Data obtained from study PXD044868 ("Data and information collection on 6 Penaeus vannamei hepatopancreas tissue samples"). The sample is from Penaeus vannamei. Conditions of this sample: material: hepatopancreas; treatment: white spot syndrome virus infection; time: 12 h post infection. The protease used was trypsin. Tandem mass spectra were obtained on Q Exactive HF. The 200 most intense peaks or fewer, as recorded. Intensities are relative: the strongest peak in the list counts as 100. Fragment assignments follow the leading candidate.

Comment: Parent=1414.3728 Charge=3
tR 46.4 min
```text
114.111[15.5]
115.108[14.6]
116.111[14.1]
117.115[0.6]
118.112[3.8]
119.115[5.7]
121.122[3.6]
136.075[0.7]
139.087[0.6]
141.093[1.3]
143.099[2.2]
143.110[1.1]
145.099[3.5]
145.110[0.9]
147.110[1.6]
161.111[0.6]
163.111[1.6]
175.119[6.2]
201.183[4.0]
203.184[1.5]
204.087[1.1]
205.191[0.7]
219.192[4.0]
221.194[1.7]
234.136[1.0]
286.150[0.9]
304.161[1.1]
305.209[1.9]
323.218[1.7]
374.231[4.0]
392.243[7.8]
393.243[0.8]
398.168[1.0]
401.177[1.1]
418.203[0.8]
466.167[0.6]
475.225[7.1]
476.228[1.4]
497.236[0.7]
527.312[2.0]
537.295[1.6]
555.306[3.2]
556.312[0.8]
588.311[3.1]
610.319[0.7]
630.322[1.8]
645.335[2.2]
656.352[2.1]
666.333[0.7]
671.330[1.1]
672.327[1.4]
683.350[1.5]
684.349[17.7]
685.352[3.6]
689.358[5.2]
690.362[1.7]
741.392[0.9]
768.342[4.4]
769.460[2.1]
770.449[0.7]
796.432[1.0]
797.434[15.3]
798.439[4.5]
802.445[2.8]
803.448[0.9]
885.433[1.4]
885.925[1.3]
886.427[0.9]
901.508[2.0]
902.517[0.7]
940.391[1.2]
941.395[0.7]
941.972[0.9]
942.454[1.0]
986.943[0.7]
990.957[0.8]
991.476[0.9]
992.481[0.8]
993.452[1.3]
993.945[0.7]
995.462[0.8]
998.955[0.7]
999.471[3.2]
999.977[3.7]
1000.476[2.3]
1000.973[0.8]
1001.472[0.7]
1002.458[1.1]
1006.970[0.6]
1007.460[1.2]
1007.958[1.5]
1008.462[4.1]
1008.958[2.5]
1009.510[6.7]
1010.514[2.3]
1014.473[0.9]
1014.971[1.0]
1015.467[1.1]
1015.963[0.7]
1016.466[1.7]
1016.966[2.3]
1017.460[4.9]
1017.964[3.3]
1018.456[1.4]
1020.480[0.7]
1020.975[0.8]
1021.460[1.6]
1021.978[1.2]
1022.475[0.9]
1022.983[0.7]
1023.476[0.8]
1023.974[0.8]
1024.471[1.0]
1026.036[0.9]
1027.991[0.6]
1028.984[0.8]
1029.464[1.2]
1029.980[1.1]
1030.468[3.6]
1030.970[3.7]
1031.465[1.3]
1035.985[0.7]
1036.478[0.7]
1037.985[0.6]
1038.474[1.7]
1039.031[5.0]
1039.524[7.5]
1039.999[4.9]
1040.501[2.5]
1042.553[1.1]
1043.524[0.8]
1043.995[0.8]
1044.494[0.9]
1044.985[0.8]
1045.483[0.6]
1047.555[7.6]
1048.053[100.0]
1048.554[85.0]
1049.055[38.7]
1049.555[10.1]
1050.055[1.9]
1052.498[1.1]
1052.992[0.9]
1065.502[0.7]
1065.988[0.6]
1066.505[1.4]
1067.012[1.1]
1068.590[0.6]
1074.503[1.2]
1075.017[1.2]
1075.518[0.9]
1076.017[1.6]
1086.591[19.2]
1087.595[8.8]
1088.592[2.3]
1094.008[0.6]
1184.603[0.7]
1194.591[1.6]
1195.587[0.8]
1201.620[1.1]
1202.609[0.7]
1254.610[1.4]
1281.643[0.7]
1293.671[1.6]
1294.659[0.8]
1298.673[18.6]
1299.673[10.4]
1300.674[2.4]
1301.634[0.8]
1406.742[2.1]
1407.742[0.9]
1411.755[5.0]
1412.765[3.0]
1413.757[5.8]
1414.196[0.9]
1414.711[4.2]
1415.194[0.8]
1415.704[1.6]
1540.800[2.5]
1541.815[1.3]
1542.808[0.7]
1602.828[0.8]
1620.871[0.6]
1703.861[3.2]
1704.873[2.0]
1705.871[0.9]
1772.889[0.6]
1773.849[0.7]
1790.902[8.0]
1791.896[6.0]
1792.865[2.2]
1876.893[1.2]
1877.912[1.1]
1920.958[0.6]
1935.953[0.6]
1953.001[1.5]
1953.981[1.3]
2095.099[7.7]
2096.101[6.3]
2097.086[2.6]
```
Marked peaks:
175.119	y1+
304.161	y2+
418.203	y3+
475.225	y4+
588.311	y5+
689.358	y6+
802.445	y7+
901.508	y8+
1086.591	y10+
1201.620	y11+
1298.673	y12+
1411.755	y13+
1540.800	y14+
1703.861	y15+
1790.902	y16+
286.150	y2-H2O+
401.177	y3-NH3+
672.327	y6-NH3+
1068.590	y10-H2O+
1281.643	y12-NH3+
1772.889	y16-H2O+
392.243	a1+
398.168	internal-PDGQ
497.236	internal-PDGQV
610.319	internal-PDGQVI
136.075	imm. Y
114.111	tag reporter
115.108	tag reporter
116.111	tag reporter
117.115	tag reporter
118.112	tag reporter
119.115	tag reporter
121.122	tag reporter
393.243	a1+ iso1
476.228	y4+ iso1
690.362	y6+ iso1
803.448	y7+ iso1
902.517	y8+ iso1
1087.595	y10+ iso1
1088.592	y10+ iso2
1299.673	y12+ iso1
1300.674	y12+ iso2
1412.765	y13+ iso1
1541.815	y14+ iso1
1542.808	y14+ iso2
1704.873	y15+ iso1
1705.871	y15+ iso2
1791.896	y16+ iso1
First choice: [+304.2054]-DFEQEMTTAASSSSLEK[+304.2054]SYELPDGQVITIGNER
Certainty: 90%
Modified residues: an iTRAQ 8-plex tag on the N-terminus and an iTRAQ 8-plex tag on K17; Monoisotopic mass: 4240.0943 Da; Mass error: +0.5 ppm; Matched intensity: 28%; Bond coverage: 15 of 32; Precursor neutral mass: 4240.097 Da; Specificity: one end was not made by the enzyme; Order taken from the database: D1-K17, G24-Q25